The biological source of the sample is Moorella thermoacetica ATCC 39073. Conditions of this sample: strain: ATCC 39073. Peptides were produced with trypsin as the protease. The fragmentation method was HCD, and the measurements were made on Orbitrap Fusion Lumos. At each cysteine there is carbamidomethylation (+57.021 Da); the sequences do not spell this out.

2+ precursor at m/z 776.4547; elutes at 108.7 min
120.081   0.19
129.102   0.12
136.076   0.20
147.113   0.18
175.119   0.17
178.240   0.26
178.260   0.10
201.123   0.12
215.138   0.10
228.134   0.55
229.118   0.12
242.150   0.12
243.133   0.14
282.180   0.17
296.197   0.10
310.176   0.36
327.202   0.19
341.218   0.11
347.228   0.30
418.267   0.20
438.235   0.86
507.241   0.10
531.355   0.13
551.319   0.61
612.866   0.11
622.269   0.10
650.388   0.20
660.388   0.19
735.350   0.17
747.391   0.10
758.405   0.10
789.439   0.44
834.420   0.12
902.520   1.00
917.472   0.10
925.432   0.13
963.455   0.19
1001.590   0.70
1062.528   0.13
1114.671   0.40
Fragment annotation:
129.102	y1-H2O
147.113	y1
201.123	internal-SL
215.138	internal-LE-CO
228.134	internal-VQ
242.150	internal-QL
243.133	internal-LE
282.180	a3
310.176	b3
327.202	internal-VVQ
341.218	internal-VQL
347.228	y3
418.267	y4
438.235	b4
531.355	y5
551.319	b5
612.866	y11-H2O²⁺
650.388	b6
660.388	y6
789.439	y7
902.520	y8
1001.590	y9
1114.671	y10
Peptide matches:
* (pyro)-QVVQLVLEELASLK [secure]
Mods: cyclisation to pyroglutamate on the N-terminus; Formula: C71H122N16O22; Share of listed intensity explained: 75%; Bonds covered: 10 of 13; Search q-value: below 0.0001; Taxon: Moorella thermoacetica; Order not shown by the fragments: Q1-V3, S12-L13
Likely interfering peptide: IDPALADAEGEAIVEVLDSEGSK [z=3] - b2 229.118, y5 507.241, y6 622.269, y7 735.350, y8 834.420, y10 1062.528